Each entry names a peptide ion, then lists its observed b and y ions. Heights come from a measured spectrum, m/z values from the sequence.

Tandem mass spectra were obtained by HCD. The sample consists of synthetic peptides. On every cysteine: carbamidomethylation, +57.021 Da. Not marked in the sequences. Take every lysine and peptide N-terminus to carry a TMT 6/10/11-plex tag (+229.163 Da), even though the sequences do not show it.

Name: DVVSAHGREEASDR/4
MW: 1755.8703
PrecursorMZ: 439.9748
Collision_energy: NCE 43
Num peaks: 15
175.119 569 y1
290.146 30 y2
345.197 999 b1
352.832 160 y9³⁺
377.178 70 y3
444.266 689 b2
448.215 120 y4
460.215 240 y8²⁺
528.745 120 y9²⁺
543.334 190 b3
564.263 50 y10²⁺
577.258 50 y5
607.779 110 y11²⁺
630.366 100 b4
706.300 70 y6

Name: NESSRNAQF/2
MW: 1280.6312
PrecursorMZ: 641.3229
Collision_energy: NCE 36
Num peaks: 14
166.086 120 y1
294.145 160 y2
344.213 330 b1
402.214 500 b5²⁺
459.236 519 b6²⁺
473.256 549 b2
494.754 290 b7²⁺
558.783 999 b8²⁺
560.288 420 b3
647.320 509 b4
722.358 170 y6
803.421 80 b5
809.390 709 y7
938.433 420 y8

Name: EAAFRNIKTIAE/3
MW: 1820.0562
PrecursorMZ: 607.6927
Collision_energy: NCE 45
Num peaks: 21
148.060 260 y1
219.098 240 y2
332.182 10 y3
359.213 509 b1
402.732 250 b5²⁺
430.250 509 b2
459.753 120 b6²⁺
501.287 999 b3
516.295 50 b7²⁺
587.361 30 y8²⁺
648.355 290 b4
660.896 20 y9²⁺
696.414 20 y10²⁺
731.933 110 y11²⁺
745.448 40 b9²⁺
790.487 100 y5
804.457 30 b5
903.571 30 y6
918.500 10 b6
1017.614 40 y7
1031.583 60 b7

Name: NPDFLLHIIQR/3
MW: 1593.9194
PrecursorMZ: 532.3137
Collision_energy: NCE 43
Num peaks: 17
175.119 230 y1
303.178 70 y2
333.706 180 y5²⁺
344.213 470 b1
390.248 10 y6²⁺
416.262 350 y3
441.266 20 b2
529.346 509 y4
533.798 20 b7²⁺
556.293 999 b3
666.405 430 y5
703.361 639 b4
779.489 170 y6
816.445 300 b5
892.573 30 y7
929.529 120 b6
1039.641 20 y8

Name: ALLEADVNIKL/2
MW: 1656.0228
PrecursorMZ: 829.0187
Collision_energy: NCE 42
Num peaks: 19
301.207 729 b1
414.291 999 b2
489.360 380 y2
527.375 310 b3
602.444 130 y3
656.418 310 b4
716.487 170 y4
727.455 140 b5
763.471 30 b10²⁺
815.555 130 y5
842.482 519 b6
930.582 60 y6
941.551 120 b7
1001.619 60 y7
1055.593 190 b8
1130.662 60 y8
1168.677 50 b9
1243.746 40 y9
1356.830 20 y10

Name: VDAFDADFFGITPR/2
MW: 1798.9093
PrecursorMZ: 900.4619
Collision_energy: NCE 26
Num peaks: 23
175.119 20 y1
272.172 110 y2
329.239 360 b1
373.219 140 y3
444.266 789 b2
515.303 180 b3
543.325 60 y5
662.371 150 b4
690.393 60 y6
777.398 849 b5
837.462 999 y7
848.435 60 b6
952.489 70 y8
963.462 859 b7
1023.526 539 y9
1110.531 60 b8
1138.553 60 y10
1257.599 30 b9
1285.621 70 y11
1314.620 30 b10
1356.658 180 y12
1427.704 50 b11
1471.685 80 y13